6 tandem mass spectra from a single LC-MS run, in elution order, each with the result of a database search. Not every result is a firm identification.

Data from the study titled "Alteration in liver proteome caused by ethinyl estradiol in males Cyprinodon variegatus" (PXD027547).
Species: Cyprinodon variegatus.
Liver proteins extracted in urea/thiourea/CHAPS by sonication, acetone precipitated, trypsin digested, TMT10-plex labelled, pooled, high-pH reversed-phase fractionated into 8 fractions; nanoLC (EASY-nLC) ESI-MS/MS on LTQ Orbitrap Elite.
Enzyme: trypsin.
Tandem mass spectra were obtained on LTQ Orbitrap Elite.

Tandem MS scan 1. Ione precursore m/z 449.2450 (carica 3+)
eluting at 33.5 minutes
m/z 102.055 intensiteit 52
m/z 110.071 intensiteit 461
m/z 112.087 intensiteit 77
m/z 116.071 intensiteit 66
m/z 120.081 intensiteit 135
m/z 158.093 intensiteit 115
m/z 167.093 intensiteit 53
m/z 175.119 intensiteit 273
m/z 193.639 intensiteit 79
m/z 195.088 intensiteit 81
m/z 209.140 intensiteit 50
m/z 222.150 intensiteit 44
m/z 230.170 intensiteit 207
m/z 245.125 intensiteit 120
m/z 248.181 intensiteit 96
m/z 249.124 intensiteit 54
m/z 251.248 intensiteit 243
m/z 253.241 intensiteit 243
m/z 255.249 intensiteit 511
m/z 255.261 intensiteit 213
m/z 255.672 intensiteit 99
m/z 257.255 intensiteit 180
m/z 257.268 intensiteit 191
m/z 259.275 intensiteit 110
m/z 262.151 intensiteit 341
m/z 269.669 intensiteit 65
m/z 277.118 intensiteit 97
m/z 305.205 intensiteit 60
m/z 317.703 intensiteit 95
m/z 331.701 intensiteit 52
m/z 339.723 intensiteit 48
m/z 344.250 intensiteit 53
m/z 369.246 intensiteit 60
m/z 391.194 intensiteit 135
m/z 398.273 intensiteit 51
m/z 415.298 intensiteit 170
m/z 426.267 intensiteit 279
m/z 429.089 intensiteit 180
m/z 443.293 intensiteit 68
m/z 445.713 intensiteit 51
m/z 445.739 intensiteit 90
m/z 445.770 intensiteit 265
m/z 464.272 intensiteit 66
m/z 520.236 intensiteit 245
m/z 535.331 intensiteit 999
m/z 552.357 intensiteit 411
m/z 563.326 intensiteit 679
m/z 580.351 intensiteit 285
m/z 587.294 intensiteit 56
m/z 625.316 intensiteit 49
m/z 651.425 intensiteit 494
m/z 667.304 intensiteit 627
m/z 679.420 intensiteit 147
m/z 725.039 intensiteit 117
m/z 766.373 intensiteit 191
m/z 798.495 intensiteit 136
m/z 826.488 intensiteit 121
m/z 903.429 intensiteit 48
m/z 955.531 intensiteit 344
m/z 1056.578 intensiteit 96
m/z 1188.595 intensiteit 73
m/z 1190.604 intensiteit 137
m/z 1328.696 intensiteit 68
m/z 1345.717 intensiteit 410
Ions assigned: 102.055 -> immonium E; 110.071 -> immonium H; 112.087 -> immonium R-17; 120.081 -> immonium F; 158.093 -> y1-17; 167.093 -> internal GH-28; 175.119 -> y1; 193.639 -> b1^2; 195.088 -> internal GH; 222.150 -> b2^2; 230.170 -> tag ion; 245.125 -> y2-17; 249.124 -> internal FE-28; 262.151 -> y2; 277.118 -> internal FE; 331.701 -> b4-17^2; 391.194 -> y3; 415.298 -> a2; 426.267 -> b2-17; 443.293 -> b2; 520.236 -> y4; 552.357 -> a3; 563.326 -> b3-17; 580.351 -> b3; 651.425 -> a4; 667.304 -> y5; 679.420 -> b4; 766.373 -> y6; 798.495 -> a5; 826.488 -> b5; 903.429 -> y7; 955.531 -> b6; 1345.717 -> parent
Interpretation: [TMT6plex]-RGHVFEESR (prob. 99%)
Modified residues: a TMT 6/10/11-plex tag on the N-terminus | Mass error: +2.3 ppm | Neutral mass: 1344.713 Da | Order not fixed by the main ion series: none

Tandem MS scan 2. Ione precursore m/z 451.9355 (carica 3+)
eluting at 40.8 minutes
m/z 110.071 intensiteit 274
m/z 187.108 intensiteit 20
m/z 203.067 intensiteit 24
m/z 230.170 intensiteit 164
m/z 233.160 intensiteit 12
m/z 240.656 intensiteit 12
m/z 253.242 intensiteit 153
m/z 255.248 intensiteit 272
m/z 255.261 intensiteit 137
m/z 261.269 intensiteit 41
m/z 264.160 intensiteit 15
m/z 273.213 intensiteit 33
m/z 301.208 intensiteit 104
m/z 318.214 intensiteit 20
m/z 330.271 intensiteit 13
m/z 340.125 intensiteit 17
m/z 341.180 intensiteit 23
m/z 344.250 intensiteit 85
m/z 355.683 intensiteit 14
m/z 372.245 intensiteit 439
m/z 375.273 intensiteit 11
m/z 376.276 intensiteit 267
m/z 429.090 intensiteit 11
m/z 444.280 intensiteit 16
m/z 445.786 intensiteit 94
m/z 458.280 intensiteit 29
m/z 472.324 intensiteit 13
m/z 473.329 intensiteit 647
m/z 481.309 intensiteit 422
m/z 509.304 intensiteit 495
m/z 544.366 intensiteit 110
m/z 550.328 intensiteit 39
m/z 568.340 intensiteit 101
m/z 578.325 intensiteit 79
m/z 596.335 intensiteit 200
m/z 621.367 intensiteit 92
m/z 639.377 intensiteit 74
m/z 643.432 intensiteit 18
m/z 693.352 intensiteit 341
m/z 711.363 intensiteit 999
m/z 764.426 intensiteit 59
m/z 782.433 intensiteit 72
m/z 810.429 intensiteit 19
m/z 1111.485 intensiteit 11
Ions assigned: 110.071 -> immonium H; 203.067 -> internal SD; 230.170 -> tag ion; 273.213 -> a1; 301.208 -> b1; 340.125 -> internal HSD; 344.250 -> a2; 372.245 -> b2; 376.276 -> y1; 473.329 -> y2; 481.309 -> a3; 509.304 -> b3; 544.366 -> y3; 568.340 -> a4; 578.325 -> b4-18; 596.335 -> b4; 643.432 -> y4; 693.352 -> b5-18; 711.363 -> b5; 782.433 -> a6; 810.429 -> b6
Interpretation: [TMT6plex]-AAHSDVAPK[TMT6plex] (prob. 99%)
Modified residues: a TMT 6/10/11-plex tag on the N-terminus and a TMT 6/10/11-plex tag on K9 | Mass error: +2.1 ppm | Neutral mass: 1352.785 Da | Order not fixed by the main ion series: none

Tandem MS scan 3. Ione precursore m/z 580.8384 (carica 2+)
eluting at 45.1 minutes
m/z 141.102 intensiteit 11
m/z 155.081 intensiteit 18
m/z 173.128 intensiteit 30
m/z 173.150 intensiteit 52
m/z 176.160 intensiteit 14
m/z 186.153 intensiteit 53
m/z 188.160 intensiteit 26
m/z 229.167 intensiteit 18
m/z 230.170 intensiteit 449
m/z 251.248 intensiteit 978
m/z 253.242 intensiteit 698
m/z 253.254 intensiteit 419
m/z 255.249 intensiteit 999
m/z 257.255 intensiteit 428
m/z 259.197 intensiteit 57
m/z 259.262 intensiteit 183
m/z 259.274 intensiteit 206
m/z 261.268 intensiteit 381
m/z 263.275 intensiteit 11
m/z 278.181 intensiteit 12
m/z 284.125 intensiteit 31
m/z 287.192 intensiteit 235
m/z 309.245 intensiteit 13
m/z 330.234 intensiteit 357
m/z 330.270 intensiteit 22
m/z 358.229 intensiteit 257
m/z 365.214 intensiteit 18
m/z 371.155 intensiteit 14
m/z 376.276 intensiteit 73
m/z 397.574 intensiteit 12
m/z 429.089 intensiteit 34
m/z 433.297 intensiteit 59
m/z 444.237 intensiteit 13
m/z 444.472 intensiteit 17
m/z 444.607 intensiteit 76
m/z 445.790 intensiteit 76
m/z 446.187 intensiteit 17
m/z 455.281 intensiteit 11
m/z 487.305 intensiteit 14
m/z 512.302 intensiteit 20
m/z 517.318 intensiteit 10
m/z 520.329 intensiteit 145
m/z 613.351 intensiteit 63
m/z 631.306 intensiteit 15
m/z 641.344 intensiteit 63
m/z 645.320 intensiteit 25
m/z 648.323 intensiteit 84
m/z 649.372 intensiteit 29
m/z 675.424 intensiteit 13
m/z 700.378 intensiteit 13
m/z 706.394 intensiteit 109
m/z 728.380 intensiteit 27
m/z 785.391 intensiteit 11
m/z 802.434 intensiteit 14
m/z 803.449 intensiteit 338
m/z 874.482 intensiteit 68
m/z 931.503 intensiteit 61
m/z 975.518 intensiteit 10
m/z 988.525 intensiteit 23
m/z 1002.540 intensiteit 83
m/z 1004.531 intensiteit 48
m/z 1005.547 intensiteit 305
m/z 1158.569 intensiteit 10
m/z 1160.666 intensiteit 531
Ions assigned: 230.170 -> tag ion; 259.197 -> a1; 284.125 -> internal PGE; 287.192 -> b1; 330.234 -> a2; 358.229 -> b2; 371.155 -> internal PGES; 376.276 -> y1; 433.297 -> y2; 455.281 -> b3; 512.302 -> b4; 520.329 -> y3; 613.351 -> a5; 641.344 -> b5; 649.372 -> y4; 700.378 -> a6; 706.394 -> y5; 728.380 -> b6; 785.391 -> b7; 803.449 -> y6; 874.482 -> y7; 1160.666 -> parent
Interpretation: [TMT6plex]-GAPGESGK[TMT6plex] (prob. 99%)
Modified residues: a TMT 6/10/11-plex tag on the N-terminus and a TMT 6/10/11-plex tag on K8 | Mass error: +1.7 ppm | Neutral mass: 1159.662 Da | Order not fixed by the main ion series: none

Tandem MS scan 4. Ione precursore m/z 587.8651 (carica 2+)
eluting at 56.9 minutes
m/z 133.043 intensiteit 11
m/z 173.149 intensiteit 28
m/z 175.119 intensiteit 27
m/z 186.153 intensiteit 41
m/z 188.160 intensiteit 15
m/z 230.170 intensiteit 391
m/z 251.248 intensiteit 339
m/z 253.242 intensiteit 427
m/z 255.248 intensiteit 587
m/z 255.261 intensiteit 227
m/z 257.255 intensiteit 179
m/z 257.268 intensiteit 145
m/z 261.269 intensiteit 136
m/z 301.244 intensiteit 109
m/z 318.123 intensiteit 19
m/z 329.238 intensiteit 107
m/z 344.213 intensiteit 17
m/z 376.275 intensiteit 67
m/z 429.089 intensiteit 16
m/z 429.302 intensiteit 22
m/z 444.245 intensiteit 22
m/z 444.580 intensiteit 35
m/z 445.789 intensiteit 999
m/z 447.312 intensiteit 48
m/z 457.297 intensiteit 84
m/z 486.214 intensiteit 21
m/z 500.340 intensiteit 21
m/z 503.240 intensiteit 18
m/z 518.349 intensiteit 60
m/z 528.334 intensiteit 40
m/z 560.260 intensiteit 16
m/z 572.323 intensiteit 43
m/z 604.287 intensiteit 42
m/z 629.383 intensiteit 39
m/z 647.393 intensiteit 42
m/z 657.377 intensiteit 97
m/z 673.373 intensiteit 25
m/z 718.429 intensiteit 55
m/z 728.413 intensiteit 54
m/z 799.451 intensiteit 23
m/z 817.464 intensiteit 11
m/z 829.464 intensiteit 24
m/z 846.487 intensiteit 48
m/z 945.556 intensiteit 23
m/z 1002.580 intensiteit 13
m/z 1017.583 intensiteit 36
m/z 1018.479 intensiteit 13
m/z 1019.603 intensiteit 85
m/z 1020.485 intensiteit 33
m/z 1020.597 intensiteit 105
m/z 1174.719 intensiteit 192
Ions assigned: 230.170 -> tag ion; 301.244 -> a1; 329.238 -> b1; 376.275 -> y1; 429.302 -> a2; 447.312 -> y2; 457.297 -> b2; 500.340 -> a3; 518.349 -> y3; 528.334 -> b3; 629.383 -> y4-18; 647.393 -> y4; 657.377 -> b4; 718.429 -> y5; 728.413 -> b5; 799.451 -> b6; 829.464 -> y6-17; 846.487 -> y6; 1174.719 -> parent
Interpretation: [TMT6plex]-VQAEAAK[TMT6plex] (prob. 99%)
Modified residues: a TMT 6/10/11-plex tag on the N-terminus and a TMT 6/10/11-plex tag on K7 | Mass error: +2.8 ppm | Neutral mass: 1173.716 Da | Order not fixed by the main ion series: none
Apparently also in the isolation window: [TMT6plex]-NLDTPAC[Carbamidomethyl]R [z=2] - 175.119 -> y1; 503.240 -> y4; 572.323 -> b3; 604.287 -> y5; 673.373 -> b4

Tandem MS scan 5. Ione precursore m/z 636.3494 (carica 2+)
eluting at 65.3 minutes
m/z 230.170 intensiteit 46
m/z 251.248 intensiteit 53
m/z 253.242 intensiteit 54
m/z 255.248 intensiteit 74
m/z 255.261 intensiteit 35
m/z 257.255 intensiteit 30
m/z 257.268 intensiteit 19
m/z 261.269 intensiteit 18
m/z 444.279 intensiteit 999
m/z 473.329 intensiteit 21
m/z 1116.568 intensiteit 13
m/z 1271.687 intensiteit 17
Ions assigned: 230.170 -> tag ion; 1271.687 -> parent
Interpretation: [TMT6plex]-SSSEEFK[TMT6plex] (prob. 60%)
Neutral mass: 1270.684 Da

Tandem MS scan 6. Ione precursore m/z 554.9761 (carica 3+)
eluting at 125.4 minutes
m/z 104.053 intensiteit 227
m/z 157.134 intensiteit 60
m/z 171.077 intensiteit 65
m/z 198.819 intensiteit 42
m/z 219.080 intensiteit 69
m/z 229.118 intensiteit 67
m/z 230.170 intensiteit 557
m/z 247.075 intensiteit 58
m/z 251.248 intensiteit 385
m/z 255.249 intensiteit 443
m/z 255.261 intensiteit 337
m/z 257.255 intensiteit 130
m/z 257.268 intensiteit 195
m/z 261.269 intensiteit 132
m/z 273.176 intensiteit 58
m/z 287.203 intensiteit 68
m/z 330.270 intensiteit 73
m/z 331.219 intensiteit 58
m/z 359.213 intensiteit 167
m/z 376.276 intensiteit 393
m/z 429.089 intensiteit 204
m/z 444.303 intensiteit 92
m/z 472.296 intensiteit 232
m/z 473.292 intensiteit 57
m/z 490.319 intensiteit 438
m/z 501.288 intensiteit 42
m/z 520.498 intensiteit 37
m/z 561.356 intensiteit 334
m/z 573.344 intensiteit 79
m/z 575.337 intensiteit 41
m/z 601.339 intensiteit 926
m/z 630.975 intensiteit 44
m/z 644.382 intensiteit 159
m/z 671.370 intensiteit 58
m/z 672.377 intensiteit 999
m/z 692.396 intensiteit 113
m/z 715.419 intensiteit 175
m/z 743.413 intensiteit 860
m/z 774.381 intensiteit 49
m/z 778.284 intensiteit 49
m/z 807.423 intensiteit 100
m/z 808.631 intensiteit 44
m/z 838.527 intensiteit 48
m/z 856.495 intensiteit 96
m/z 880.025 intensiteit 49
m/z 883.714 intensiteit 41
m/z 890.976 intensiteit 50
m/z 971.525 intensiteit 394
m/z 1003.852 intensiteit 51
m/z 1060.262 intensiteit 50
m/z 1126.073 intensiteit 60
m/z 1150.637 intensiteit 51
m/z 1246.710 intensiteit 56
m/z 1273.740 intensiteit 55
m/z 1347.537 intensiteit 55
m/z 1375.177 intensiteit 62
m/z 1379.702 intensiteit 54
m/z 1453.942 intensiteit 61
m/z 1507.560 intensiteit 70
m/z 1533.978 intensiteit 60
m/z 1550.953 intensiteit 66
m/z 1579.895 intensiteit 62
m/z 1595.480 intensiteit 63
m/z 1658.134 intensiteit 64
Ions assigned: 104.053 -> immonium M; 219.080 -> internal DM-28; 229.118 -> internal ID; 230.170 -> tag ion; 247.075 -> internal DM; 331.219 -> a1; 359.213 -> b1; 376.276 -> y1; 444.303 -> a2; 472.296 -> b2; 473.292 -> y2-17; 490.319 -> y2; 561.356 -> y3; 573.344 -> a3; 601.339 -> b3; 644.382 -> a4; 672.377 -> b4; 692.396 -> y4; 715.419 -> a5; 743.413 -> b5; 807.423 -> y5; 856.495 -> b6; 971.525 -> b7
Interpretation: [TMT6plex]-ELEAAIDMANK[TMT6plex] (prob. 99%)
Modified residues: a TMT 6/10/11-plex tag on the N-terminus and a TMT 6/10/11-plex tag on K11 | Mass error: +0.0 ppm | Neutral mass: 1661.906 Da | Order not fixed by the main ion series: none